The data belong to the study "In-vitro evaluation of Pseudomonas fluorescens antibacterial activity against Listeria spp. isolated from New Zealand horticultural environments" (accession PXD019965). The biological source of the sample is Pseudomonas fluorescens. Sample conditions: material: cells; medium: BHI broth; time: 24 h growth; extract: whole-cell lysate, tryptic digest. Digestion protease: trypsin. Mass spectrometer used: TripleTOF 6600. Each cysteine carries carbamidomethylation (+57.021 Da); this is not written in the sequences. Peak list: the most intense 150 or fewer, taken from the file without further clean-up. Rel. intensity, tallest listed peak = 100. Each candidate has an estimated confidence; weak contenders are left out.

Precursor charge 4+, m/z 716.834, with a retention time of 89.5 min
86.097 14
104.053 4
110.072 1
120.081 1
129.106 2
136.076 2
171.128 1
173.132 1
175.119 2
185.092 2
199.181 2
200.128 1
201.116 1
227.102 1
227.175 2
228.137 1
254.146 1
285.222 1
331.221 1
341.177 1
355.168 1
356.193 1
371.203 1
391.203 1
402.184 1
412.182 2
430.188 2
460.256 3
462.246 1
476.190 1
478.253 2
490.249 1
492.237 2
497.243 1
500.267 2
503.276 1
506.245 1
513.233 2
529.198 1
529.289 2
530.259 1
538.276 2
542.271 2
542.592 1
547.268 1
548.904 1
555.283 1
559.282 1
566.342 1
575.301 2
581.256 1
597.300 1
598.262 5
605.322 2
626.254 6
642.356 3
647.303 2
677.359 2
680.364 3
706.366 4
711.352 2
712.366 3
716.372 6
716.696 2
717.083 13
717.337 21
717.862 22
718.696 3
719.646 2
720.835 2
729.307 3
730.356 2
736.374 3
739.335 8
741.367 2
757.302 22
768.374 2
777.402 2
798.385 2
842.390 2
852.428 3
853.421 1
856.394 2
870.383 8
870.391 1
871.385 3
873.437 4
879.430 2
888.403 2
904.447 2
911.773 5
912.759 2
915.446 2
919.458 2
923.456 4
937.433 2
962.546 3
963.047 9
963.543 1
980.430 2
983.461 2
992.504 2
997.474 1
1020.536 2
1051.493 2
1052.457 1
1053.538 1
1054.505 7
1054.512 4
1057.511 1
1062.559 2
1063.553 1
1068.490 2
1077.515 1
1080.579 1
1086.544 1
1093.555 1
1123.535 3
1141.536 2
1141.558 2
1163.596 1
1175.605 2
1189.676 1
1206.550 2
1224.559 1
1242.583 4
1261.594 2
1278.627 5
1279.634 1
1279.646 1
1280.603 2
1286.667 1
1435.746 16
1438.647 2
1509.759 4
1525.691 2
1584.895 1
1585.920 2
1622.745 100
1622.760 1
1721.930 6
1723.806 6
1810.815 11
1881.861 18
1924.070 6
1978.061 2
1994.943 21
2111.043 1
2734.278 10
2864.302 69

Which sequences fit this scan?
1) MPEDFHILASTPSCPIAGMFSDERR (prob. 0.99)

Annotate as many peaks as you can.
86.097 is L/I immonium, 104.053 is M immonium, 110.072 is H immonium, 120.081 is F immonium, 175.119 is y(1), 185.092 is internal PS, 199.181 is internal IL-CO, 227.102 is internal PE, 227.175 is internal IL, 331.221 is y(2), 492.237 is b(8) 2+, 626.254 is internal PEDFH, 729.307 is a(6), 757.302 is b(6), 842.390 is a(7), 870.383 is b(7), 871.385 is b(7) iso1, 911.773 is y(24) 3+, 980.430 is y(8)-NH3, 983.461 is b(8), 1054.505 is b(9), 1054.512 is y(19) 2+, 1068.490 is y(9), 1123.535 is b(10)-H2O, 1141.536 is b(10), 1242.583 is b(11), 1261.594 is y(11)-NH3, 1278.627 is y(11), 1279.634 is y(11) iso1, 1438.647 is y(12), 1525.691 is y(13), 1622.745 is y(14), 1723.806 is y(15), 1810.815 is y(16), 1881.861 is y(17), 1994.943 is y(18)

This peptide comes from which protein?
GMP synthase [glutamine-hydrolyzing] (guaA, C3K1K0), residues 150 to 174.